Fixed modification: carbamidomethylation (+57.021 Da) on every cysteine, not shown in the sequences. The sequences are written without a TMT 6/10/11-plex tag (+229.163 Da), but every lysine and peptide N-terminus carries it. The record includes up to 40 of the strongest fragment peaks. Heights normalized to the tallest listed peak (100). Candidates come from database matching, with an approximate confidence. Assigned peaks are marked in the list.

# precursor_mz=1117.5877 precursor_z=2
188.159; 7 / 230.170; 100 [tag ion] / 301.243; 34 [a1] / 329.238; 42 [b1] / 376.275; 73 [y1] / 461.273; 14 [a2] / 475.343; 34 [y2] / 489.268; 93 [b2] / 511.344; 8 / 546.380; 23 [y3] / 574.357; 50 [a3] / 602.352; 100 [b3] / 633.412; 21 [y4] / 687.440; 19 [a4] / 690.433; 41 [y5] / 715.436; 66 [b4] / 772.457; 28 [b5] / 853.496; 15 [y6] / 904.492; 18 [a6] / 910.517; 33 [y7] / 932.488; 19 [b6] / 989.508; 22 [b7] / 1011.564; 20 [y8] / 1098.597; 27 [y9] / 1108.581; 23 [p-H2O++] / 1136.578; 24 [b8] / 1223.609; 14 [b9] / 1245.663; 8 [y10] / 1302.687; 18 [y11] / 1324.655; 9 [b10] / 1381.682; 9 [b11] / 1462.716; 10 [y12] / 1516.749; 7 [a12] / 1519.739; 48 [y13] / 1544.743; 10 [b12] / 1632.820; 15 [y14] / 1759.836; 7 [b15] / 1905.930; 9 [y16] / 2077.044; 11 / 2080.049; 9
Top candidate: VCLIGCGFSTGYGSAVK
Assignment confidence: 99%
Next best: none
Mods: only the fixed ones; Chemical formula: C93[13C]8H162N22[15N]2O28S2; Calculated mass: 2233.1641 Da; Share of listed intensity explained: 97%; Backbone bonds with an ion: 16 of 16; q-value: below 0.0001; From protein: Alcohol dehydrogenase 1 (Adh1, P00329); Observed mass: 2233.161 Da; Residues whose order the peaks leave open: none

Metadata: Sample: Mus musculus. Tissue-resolved proteome and N-glycoproteome atlas of adult male and female C57BL/6N mice across many tissues. Each tissue was analysed as a TMT 11-plex set of five males and five females plus a pooled reference. The proteins underwent trypsin digestion. The instrument in this experiment was Orbitrap Exploris 240; ions were fragmented by HCD.